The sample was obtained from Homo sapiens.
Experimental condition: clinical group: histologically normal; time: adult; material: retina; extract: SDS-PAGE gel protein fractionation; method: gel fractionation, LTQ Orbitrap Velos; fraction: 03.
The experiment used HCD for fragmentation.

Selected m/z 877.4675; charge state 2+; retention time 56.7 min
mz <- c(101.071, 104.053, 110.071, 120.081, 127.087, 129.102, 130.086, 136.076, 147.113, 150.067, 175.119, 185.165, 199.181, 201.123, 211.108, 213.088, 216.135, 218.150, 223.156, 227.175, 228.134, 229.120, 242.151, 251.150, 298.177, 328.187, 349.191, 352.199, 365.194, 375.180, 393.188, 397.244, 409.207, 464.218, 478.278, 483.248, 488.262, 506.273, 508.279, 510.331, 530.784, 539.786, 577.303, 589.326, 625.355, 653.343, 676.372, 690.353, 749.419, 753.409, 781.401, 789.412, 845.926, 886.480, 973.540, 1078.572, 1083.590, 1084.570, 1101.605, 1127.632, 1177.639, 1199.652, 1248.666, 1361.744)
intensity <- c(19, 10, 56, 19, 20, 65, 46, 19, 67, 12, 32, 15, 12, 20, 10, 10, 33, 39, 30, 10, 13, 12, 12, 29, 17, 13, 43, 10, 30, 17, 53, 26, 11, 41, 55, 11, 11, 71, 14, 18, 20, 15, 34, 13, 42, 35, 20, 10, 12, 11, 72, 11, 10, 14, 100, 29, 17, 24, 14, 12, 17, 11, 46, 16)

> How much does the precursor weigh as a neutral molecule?
Subtract 1.00728 from the m/z and multiply the result by 2: 1752.920 Da.

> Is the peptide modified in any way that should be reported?
No, nothing to report.

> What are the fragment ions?
147.113 → y1 +K
218.150 → y2 +A
349.191 → y3 +M
464.218 → y4 +D
577.303 → y5 +L
676.372 → y6 +V
973.540 → y9 +PSL
1101.605 → y10 +Q
1248.666 → y11 +F
1361.744 → y12 +L
393.188 → b4
506.273 → b5 +L
653.343 → b6 +F
781.401 → b7 +Q
483.248 → b9^2+ +PS
1078.572 → b10 +L
539.786 → b10^2+
1177.639 → b11 +V
589.326 → b11^2+
129.102 → y1-H2O
130.086 → y1-NH3
201.123 → y2-NH3
1083.590 → y10-H2O
1084.570 → y10-NH3
375.180 → b4-H2O
488.262 → b5-H2O
530.784 → b10-H2O^2+
127.087 → a2
228.134 → a3
365.194 → a4
478.278 → a5
753.409 → a7
223.156 → HL-CO internal
229.120 → LD internal
251.150 → HL internal
298.177 → PSL internal
328.187 → VLD internal
352.199 → THL internal
397.244 → PSLV internal
510.331 → PSLVL internal
625.355 → PSLVLD internal
101.071 → imm Q
104.053 → imm M
110.071 → imm H
120.081 → imm F

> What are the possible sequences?
- GPTHLFQPSLVLDMAK | 0.99

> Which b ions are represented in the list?
b4, b5, b6, b7, b9, b10 and b11.